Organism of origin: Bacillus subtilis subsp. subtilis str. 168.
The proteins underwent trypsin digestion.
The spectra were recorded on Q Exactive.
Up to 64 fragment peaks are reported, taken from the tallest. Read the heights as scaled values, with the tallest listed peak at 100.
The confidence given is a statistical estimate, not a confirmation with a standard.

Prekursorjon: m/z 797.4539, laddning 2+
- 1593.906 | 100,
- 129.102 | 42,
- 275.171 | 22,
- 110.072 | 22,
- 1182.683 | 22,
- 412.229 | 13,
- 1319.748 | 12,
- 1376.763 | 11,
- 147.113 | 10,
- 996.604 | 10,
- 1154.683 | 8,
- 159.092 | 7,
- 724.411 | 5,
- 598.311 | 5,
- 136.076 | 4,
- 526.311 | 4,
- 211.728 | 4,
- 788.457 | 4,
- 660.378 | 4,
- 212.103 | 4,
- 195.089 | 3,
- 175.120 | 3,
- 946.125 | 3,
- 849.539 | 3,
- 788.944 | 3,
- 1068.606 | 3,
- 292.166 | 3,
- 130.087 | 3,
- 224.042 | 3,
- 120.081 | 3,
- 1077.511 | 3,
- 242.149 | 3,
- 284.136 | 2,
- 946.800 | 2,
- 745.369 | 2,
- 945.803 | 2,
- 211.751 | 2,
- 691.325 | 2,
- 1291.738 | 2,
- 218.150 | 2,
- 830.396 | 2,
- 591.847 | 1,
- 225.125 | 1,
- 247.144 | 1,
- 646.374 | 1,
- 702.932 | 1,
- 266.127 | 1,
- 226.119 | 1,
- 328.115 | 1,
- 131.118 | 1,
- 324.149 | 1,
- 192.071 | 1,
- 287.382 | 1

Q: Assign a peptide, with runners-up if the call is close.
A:
#1 LQQRPLLFWHGAK	99%

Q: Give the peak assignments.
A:
ion	m/z
imm. H	110.072
imm. F	120.081
y1-H2O	129.102
y1-NH3	130.087
y1	147.113
imm. W	159.092
HG internal	195.089
y2	218.150
b2-NH3	225.125
b2	242.149
HGA internal	266.127
y3	275.171
WH internal	324.149
y4	412.229
b4	526.311
b9++	591.847
y5	598.311
b10++	660.378
b12++	724.411
y6	745.369
parent-H2O++	788.457
parent-NH3++	788.944
b7	849.539
b8	996.604
y9	1068.606
a9	1154.683
b9	1182.683
b10	1319.748
b11	1376.763
parent	1593.906

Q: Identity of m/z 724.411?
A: For m/z 724.411, the assignment is b12++: the first 12 residues (LQQRPLLFWHGA), charge 2+.

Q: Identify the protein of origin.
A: Putative esterase YitV (yitV, P70948), residues 188 to 200.